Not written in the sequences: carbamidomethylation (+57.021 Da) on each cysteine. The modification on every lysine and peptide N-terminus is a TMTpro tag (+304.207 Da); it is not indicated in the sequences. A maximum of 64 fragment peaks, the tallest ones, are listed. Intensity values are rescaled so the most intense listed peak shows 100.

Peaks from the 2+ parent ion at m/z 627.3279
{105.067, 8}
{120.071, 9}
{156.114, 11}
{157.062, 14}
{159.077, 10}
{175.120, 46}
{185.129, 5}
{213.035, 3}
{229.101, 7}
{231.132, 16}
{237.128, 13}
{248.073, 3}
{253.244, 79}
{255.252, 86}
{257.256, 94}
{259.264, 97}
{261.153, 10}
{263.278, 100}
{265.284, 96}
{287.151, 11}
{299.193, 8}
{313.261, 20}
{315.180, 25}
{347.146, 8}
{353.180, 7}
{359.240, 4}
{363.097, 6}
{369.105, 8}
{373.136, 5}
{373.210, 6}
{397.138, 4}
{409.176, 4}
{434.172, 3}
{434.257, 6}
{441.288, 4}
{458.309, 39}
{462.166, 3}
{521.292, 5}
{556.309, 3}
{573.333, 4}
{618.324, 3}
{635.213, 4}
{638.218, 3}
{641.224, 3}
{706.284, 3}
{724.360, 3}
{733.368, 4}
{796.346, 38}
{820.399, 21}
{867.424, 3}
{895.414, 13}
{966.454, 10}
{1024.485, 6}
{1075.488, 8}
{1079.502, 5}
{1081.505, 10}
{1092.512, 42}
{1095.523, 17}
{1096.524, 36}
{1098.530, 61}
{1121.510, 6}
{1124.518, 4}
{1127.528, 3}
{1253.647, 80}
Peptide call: ESCDVALR
Estimated confidence: 0.99
Modifications: only the fixed ones; Molecular formula: C45[13C]7H89N13[15N]2O18S; Monoisotopic mass: 1252.6406 Da; Error: +0.5 ppm; Matched intensity: 22%; Backbone bonds with an ion: 7 of 7; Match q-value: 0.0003; Observed mass: 1252.641 Da
Peak identities:
- y1, 175.120
- y3, 359.240
- b1, 434.257
- y4-NH3, 441.288
- y4, 458.309
- b2, 521.292
- y5-NH3, 556.309
- y5, 573.333
- prec-H2O++, 618.324
- y6, 733.368
- b4, 796.346
- y7, 820.399
- a5, 867.424
- b5, 895.414
- b6, 966.454
- prec, 1253.647

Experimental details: Biological source: Cricetulus griseus. Recorded for this sample: run type: fraction series; strain: CHO-K1 GS; material: cells; extract: tryptic peptides, high pH reversed-phase fraction; fraction: fraction 1. Cleavage enzyme: trypsin. Spectra from timsTOF Pro.